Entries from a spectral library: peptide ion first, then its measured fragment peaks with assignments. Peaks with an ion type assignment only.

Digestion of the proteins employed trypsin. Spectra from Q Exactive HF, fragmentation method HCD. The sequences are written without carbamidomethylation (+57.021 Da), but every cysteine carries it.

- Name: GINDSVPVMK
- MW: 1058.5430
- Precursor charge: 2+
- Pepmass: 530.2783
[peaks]
129.102/0.154 y1-H2O
130.086/0.048 y1-NH3
143.118/1.000 a2
147.113/0.106 y1
169.133/0.061 internal-VP-CO
171.113/0.149 b2
197.128/0.127 internal-VP
202.082/0.039 internal-ND-CO
230.077/0.105 internal-ND
278.153/0.187 y2
299.099/0.066 internal-NDS-H2O
317.107/0.046 internal-NDS
328.169/0.055 internal-PVM
474.274/0.566 y4
573.344/0.056 y5
660.373/0.108 y6
775.400/0.091 y7
872.418/0.045 y8-NH3
889.441/0.176 y8
$$$$
ID confidence: 0.99

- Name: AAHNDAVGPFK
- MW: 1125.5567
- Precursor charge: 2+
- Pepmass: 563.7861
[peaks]
110.072/1.000 imm(H)
115.087/0.088 a2
120.081/0.054 imm(F)
129.102/0.240 y1-H2O
130.087/0.184 y1-NH3
143.082/0.052 b2
147.113/0.369 y1
155.081/0.130 internal-GP
209.103/0.105 internal-AH
217.134/0.089 internal-PF-CO
245.129/0.046 internal-PF
252.108/0.122 internal-HN
262.130/0.159 b3-H2O
280.140/0.263 b3
294.181/0.104 y2
302.150/0.041 internal-GPF
367.136/0.070 internal-HND
391.235/0.128 y3
394.183/0.044 b4
448.255/0.398 y4
492.748/0.766 y9 2+
509.209/0.052 b5
528.264/0.124 y10 2+
547.321/0.097 y5
580.246/0.085 b6
618.358/0.074 y6
679.313/0.071 b7
719.314/0.045 b8-NH3
733.383/0.118 y7
736.334/0.149 b8
830.397/0.040 y8-NH3
847.430/0.354 y8
984.477/0.051 y9
$$$$
ID confidence: 0.99

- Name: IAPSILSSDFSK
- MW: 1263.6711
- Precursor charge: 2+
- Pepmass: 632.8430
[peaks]
120.081/0.606 imm(F)
129.102/0.121 y1-H2O
130.086/0.104 y1-NH3
147.113/0.165 y1
157.097/0.535 internal-PS-CO
157.133/0.523 a2
167.081/0.346 internal-PS-H2O
173.128/0.132 internal-SI-CO
185.092/0.947 internal-PS
185.128/0.329 b2
201.123/0.120 internal-SI
234.145/0.263 y2
280.165/0.467 internal-PSI-H2O
282.181/0.093 b3
298.176/0.490 internal-PSI
381.213/0.256 y3
411.258/0.116 internal-PSIL
496.237/0.107 y4
540.782/0.943 y10 2+
583.272/0.214 y5
670.303/0.839 y6
783.387/1.000 y7
896.469/0.561 y8
983.503/0.818 y9
1080.553/0.498 y10
$$$$
ID confidence: 0.99

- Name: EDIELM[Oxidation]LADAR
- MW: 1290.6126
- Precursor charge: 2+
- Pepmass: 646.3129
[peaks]
102.055/0.229 a1
175.119/0.131 y1
215.139/0.109 internal-IE-CO
217.082/0.139 a2
227.066/0.250 b2-H2O
243.134/0.236 internal-IE
245.076/0.690 b2
246.156/1.000 y2
261.125/0.083 internal-LM[Oxidation]
340.150/0.201 b3-H2O
358.161/0.165 b3
361.182/0.174 y3
432.220/0.235 y4
469.191/0.165 b4-H2O
487.203/0.077 b4
545.304/0.388 y5
582.278/0.058 b5-H2O
628.341/0.317 y6-CH4SO
692.337/0.416 y6
741.425/0.381 y7-CH4SO
805.423/0.385 y7
870.466/0.351 y8-CH4SO
934.465/0.311 y8
983.544/0.074 y9-CH4SO
$$$$
ID confidence: 0.99